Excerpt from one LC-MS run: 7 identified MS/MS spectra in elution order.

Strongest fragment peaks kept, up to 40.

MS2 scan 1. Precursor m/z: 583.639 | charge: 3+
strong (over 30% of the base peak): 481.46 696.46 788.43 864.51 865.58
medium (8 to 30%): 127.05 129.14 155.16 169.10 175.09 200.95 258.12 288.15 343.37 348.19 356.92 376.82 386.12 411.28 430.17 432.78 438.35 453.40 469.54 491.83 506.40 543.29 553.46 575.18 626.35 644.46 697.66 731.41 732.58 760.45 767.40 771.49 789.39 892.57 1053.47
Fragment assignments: y1 at 175.09; y3 at 411.28; y6 at 696.46; y7 at 767.40; y8 at 864.51; y8++ at 432.78; y9++ at 481.46; y11++ at 553.46; b5 at 543.29; b6 at 644.46; b7 at 731.41; b8 at 788.43; b10++ at 491.83; b11 at 1053.47; b6-H2O at 626.35; a1 at 129.14; b8 isotope at 789.39; y8 isotope at 865.58
Rank 1: RVTGETSGPPAGVEVHR
Estimated confidence: very high, 99%
Alternatives: none in contention
Mods: none | Elemental formula: C73H121N25O25 | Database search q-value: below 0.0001 | Taxon: Mycolicibacterium smegmatis

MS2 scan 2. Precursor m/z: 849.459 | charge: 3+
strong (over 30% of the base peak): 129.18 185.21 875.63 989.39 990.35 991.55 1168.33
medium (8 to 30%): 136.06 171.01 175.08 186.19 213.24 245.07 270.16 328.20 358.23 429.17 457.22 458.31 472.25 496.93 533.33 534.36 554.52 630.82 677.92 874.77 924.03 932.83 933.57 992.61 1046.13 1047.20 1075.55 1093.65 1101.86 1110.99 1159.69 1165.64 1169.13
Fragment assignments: y5 at 533.33; y9 at 991.55; y12++ at 630.82; y17++ at 932.83; y18++ at 989.39; b2 at 213.24; b3 at 328.20; b4 at 457.22; y1-H2O at 129.18; y10-NH3 at 1075.55; a2 at 185.21; a4 at 429.17; y9 isotope at 992.61
Rank 1: LVDEIIDGRFQPATPTFLNSGKK
Estimated confidence: high, 90%
Alternatives: none in contention
Mods: none | Elemental formula: C115H184N30O35 | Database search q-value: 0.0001 | Taxon: Mycolicibacterium smegmatis

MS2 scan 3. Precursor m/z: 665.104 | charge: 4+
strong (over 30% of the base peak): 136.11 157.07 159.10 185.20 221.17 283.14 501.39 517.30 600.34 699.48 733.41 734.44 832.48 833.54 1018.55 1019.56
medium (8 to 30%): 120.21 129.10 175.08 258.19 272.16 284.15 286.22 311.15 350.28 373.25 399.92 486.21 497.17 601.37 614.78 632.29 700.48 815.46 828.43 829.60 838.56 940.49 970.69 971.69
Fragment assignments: y1 at 175.08; y3 at 373.25; y4 at 501.39; y5 at 600.34; y6 at 699.48; y6++ at 350.28; y7++ at 399.92; y9 at 970.69; y15++ at 829.60; b2 at 185.20; b3 at 286.22; a2 or y1-H2O at 157.07; a3 or y2-H2O at 258.19; Imm-F at 120.21; y5 isotope at 601.37; y9 isotope at 971.69
Rank 1: LATFDEADHKFLAEVGDVVVKPTR
Estimated confidence: high, 90%
Alternatives: none in contention
Mods: none | Elemental formula: C120H189N31O37 | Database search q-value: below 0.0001

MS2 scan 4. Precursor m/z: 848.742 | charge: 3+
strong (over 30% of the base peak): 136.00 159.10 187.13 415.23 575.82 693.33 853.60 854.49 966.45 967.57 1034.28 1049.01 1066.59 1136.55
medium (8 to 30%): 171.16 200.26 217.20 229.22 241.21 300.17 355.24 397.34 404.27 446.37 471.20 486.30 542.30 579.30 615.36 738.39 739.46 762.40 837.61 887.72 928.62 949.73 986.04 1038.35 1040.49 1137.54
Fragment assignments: y7 at 738.39; y9 at 966.45; y11 at 1136.55; b2 at 187.13; b4 at 415.23; b9 at 928.62; b16-H2O++ at 837.61; a2 at 159.10; Imm-Y at 136.00; y11 isotope at 1137.54
Rank 1: SVVELEDGVYESTAVIDNGSFGTR
Estimated confidence: high, 90%
Alternatives: none in contention
Mods: none | Elemental formula: C109H170N28O42 | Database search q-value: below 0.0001 | Taxon: Mycolicibacterium smegmatis

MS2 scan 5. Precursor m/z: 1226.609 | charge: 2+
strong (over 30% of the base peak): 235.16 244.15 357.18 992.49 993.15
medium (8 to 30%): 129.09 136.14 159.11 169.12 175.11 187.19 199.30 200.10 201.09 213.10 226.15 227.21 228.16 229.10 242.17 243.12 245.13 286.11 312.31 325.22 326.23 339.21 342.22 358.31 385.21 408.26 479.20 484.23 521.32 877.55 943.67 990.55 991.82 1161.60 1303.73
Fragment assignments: y1 at 175.11; y4 at 521.32; y7 at 877.55; y8 at 990.55; y17++ at 943.67; b2 at 244.15; b3 at 357.18; y2-NH3 at 286.11; b2-H2O at 226.15; b3-H2O at 339.21; b3 isotope at 358.31
Rank 1: DQILPHEDSDAAAVLEQVFAQR
Estimated confidence: high, 90%
Alternatives: none in contention
Mods: none | Elemental formula: C106H166N30O37 | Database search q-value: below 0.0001 | Taxon: Mycolicibacterium smegmatis

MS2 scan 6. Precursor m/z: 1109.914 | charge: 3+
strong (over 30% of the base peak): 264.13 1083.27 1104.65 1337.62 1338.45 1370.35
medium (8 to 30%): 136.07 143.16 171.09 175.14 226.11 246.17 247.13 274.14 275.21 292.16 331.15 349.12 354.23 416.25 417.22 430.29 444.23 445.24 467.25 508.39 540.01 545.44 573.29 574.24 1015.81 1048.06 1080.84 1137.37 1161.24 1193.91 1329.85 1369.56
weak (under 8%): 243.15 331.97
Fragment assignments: y1 at 175.14; y3 at 430.29; y4 at 545.44; y9++ at 540.01; y17++ at 1015.81; y23++ at 1369.56; b2 at 292.16; b3 at 349.12; b2-H2O at 274.14; b4-H2O at 444.23; b5-H2O at 573.29; a2 at 264.13; y2 or b3-H2O at 331.15; Imm-Y at 136.07
Rank 1: QYGLEPQQLIQILQQNNQLPAM[Oxidation]FADVRR
Estimated confidence: high, 90%
Alternatives: none in contention
Mods: oxidation on M22 | Elemental formula: C146H235N43O44S | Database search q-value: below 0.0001 | Taxon: Mycolicibacterium smegmatis

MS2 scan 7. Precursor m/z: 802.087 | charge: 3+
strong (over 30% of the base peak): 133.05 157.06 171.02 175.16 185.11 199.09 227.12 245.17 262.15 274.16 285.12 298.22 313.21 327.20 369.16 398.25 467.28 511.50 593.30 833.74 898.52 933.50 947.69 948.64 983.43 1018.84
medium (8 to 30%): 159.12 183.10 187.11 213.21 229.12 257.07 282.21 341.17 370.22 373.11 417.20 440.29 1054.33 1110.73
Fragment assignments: y1 at 175.16; y2 at 262.15; y7++ at 417.20; y8 at 933.50; y8++ at 467.28; y15++ at 833.74; y17++ at 947.69; y18++ at 983.43; y19++ at 1018.84; y20++ at 1054.33; y21++ at 1110.73; b2 at 185.11; b3 at 298.22; b4 at 369.16; b5 at 440.29; y3-H2O at 373.11; a4 at 341.17; a2 or y1-H2O at 157.06
Rank 1: AILAAAVEGAQVDFDTATRIESR
Estimated confidence: high, 90%
Alternatives: none in contention
Mods: none | Elemental formula: C103H170N30O36 | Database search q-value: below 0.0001 | Taxon: Mycolicibacterium smegmatis

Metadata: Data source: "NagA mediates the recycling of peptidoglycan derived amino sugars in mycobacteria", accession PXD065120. Source species: Mycolicibacterium smegmatis. Sample conditions: material: whole cells; medium: Middlebrook 7H9; time: mid-exponential phase (OD600 0.8); genotype: wild type. Protein digestion was performed with trypsin. Acquired on Orbitrap Fusion. Fragment masses are of low resolution, good to about 0.5 m/z.